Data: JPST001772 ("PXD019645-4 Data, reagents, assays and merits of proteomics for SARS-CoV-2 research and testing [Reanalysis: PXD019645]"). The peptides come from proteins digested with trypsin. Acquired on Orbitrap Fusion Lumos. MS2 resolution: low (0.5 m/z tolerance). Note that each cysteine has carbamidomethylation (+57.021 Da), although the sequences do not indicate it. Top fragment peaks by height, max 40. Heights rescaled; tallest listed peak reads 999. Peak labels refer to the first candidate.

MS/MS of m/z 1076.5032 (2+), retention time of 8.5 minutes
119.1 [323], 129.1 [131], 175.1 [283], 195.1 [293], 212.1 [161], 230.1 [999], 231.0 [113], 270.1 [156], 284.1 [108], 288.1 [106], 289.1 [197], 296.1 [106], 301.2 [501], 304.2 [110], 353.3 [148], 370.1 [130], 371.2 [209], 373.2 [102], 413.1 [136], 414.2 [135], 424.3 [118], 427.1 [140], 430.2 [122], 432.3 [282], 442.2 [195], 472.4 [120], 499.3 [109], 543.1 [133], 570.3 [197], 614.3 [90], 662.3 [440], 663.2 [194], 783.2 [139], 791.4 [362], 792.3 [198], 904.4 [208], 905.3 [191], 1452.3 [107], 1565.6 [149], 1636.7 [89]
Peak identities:
- y1, 175.1
- y2, 304.2
- y3, 432.3
- y5, 662.3
- y6, 791.4
- y7, 904.4
- y12^2+, 783.2
- b2, 230.1
- b3, 301.2
- b4, 430.2
- b2-18, 212.1
- b3-17, 284.1
- b4-17, 413.1
- b5-18, 499.3
- b6-18, 570.3
- y5 isotope, 663.2
- y6 isotope, 792.3
Leading candidate: TQAESALCQMQLETEKER
Confidence in the match: 0.99
Modifications: only the fixed ones
Theoretical neutral mass: 2150.9936 Da
Error: -0.8 ppm
Bonds covered: 10 of 17